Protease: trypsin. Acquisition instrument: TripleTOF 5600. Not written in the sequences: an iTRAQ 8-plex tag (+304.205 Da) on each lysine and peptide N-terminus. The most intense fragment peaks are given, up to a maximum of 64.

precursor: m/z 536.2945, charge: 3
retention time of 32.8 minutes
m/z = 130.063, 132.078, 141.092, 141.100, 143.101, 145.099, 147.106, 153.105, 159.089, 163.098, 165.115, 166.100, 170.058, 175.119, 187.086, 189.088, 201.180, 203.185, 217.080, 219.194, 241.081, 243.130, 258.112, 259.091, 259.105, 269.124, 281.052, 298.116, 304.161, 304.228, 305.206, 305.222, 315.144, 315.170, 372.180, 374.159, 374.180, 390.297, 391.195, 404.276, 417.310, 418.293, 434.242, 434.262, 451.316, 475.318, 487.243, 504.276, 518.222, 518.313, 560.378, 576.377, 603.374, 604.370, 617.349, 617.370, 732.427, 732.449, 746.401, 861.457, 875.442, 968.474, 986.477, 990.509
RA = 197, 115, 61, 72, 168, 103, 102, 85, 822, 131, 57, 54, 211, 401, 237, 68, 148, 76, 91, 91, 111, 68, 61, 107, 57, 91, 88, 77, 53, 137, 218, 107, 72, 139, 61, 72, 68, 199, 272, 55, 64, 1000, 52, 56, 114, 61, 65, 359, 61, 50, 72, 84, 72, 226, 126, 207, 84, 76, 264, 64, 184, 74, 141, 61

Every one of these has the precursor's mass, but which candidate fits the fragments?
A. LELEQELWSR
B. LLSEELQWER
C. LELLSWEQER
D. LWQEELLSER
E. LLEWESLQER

The peptide is LWQEELLSER (D).

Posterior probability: 99%
Ions assigned:
- b_1, 418.293
- imm W, 159.089
- y_1, 175.119
- y_4, 504.276
- y_3, 391.195
- y_6, 746.401
- b_2, 604.370
- y_5, 617.370
- a_1, 390.297
- y_7, 875.442
- y_8-NH3, 986.477
- int. EE-H2O, 241.081
- int. EE, 259.091
- int. SE, 217.080
- a_2, 576.377
- b_3, 732.427
- int. WQ, 315.144
- int. SE-CO, 189.088
- y_4-NH3, 487.243
- b_5, 990.509
- y_2, 304.161